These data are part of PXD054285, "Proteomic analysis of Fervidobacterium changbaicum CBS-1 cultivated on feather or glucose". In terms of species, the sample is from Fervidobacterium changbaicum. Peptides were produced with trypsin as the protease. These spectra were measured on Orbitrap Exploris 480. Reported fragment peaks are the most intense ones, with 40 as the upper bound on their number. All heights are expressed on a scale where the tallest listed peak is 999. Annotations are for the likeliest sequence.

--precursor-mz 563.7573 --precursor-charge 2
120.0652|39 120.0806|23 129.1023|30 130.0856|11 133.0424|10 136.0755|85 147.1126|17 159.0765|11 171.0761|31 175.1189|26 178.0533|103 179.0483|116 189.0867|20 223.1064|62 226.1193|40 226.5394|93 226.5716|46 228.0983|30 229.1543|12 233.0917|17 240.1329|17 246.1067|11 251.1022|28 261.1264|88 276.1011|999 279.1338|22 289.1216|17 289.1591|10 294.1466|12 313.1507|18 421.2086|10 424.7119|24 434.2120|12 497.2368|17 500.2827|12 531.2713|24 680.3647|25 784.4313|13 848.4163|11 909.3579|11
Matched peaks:
  136.08 imm(Y)
  129.10 y1-H2O
  251.10 a2
  424.71 y7++
  147.11 y1
  294.15 y2
  130.09 y1-NH3
  848.42 y7
Candidate: YDPTNIEM(ox)K - very likely
Modifications: oxidation on M8
Chemical formula: C48H75N11O18S
Bond coverage: 3 of 8
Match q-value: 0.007
Organism: Fervidobacterium changbaicum
Neutral mass: 1125.500 Da